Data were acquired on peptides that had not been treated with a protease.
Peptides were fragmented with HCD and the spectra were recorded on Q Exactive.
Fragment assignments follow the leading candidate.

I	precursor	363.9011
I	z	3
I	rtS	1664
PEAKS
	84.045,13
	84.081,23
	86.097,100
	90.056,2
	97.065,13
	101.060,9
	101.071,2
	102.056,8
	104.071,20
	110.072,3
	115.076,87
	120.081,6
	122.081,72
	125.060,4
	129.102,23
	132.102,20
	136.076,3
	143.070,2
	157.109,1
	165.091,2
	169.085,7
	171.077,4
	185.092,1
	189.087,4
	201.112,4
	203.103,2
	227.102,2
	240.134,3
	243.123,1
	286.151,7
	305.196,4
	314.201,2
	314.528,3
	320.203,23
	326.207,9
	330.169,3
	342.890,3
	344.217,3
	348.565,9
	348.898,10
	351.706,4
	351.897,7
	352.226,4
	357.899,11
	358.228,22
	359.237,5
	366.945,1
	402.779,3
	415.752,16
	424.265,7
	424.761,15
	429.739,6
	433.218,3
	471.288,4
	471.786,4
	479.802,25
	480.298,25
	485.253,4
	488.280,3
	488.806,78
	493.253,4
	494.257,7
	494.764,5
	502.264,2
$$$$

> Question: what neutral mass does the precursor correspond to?
The neutral mass is 1088.681 Da, from (m/z − 1.00728) × 3.

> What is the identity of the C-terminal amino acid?
L/I, leucine or isoleucine.

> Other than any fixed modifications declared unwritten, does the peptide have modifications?
The answer is no.

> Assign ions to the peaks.
132.102 is y1 +L, 402.779 is y6(2+), 286.151 is b2 +RE, 433.218 is b3 +F, 351.706 is b5(2+) +LR, 415.752 is b6(2+) +K, 479.802 is b7(2+) +K, 471.288 is b7-NH3(2+), 357.899 is p-H2O(3+), 358.228 is p-NH3(3+), 84.045 is imm. E-H2O, 84.081 is imm. K-NH3, 86.097 is imm. L/I, 102.056 is imm. E, 120.081 is imm. F, 471.786 is b7-NH3(2+) 13C

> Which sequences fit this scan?
REFLRKKL 95%

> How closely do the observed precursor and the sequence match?
Calculated m/z: 363.9012; error: -0.3 ppm.

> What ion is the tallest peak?
m/z 86.097, ion imm. L/I, the immonium ion of leucine or isoleucine.

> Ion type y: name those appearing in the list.
y1 and y6.